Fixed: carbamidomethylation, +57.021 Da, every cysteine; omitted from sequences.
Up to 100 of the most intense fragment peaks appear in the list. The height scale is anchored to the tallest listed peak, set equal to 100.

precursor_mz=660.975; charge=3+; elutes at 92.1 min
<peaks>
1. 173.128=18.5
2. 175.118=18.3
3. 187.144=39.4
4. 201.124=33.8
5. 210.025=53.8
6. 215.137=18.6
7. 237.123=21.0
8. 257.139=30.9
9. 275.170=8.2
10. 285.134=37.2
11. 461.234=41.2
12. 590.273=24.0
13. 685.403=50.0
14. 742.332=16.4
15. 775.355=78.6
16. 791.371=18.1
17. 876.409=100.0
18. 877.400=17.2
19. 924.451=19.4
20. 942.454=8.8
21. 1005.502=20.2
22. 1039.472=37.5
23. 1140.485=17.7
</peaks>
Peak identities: y2 +QK (275.17), y4 +GE (461.23), y5 +E (590.27), y7 +NA (775.36), y8 +T (876.41), y9 +Y (1039.47), b7 (742.33), b9 +VT (942.45), b9-H2O (924.45), internal VT-CO (173.13), internal VT (201.12)
Peptide candidates:
* VNGNEVEVTYTNAEGEQK (strong)
Modified residues: none; Share of listed intensity explained: 53%; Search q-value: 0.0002

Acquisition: The sample material stems from Pseudomonas putida KT2440. Experimental condition: strain: PaW85 (KT2440 isogenic); material: whole cells; genotype: wild type; medium: M9 glucose + casamino acids; time: mid-log phase. Digestion enzyme: trypsin. The data come from LTQ Orbitrap XL.